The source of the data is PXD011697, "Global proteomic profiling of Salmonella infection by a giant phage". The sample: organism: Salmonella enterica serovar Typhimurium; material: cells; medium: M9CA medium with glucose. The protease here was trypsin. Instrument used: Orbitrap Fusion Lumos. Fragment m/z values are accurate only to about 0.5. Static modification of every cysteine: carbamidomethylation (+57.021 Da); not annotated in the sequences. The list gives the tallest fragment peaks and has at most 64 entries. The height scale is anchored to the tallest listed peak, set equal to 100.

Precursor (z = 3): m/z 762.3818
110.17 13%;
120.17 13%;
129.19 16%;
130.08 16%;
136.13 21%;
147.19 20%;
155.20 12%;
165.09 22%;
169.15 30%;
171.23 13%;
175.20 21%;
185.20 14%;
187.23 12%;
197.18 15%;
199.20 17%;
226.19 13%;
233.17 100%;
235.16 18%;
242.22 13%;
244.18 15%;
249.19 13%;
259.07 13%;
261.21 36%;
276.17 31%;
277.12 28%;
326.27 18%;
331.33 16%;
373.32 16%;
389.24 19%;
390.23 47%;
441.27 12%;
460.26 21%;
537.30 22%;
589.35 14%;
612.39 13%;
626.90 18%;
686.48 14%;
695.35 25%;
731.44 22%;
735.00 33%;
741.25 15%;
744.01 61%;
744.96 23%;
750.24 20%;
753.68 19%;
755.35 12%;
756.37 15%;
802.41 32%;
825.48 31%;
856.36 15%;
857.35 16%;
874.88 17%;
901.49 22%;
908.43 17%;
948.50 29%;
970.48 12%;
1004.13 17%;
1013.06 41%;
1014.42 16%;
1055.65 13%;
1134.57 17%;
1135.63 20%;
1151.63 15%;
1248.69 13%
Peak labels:
175.20	y1 +R
331.33	y3 +VG
460.26	y4 +E
731.44	y7 +GVD
802.41	y8 +A
901.49	y9 +V
1151.63	y11 +HL
626.90	y12(2+) +T
695.35	y13(2+) +H
744.01	y14(2+) +P
825.48	y15(2+) +Y
874.88	y16(2+) +V
948.50	y17(2+) +F
1013.06	y18(2+) +E
261.21	b2 +M[+15.9949]I
390.23	b3 +E
537.30	b4 +F
1134.57	b9
735.00	y14-H2O(2+)
233.17	a2
110.17	H immonium
120.17	F immonium
136.13	Y immonium
Match: M[+15.9949]IEFVYPHTHLVAGVDEVGR [confident, 99%]
PTMs: oxidation on M1
Elemental formula: C103H157N27O30S
Monoisotopic mass: 2284.1310 Da
Mass error: -3.3 ppm
Measured neutral mass: 2284.124 Da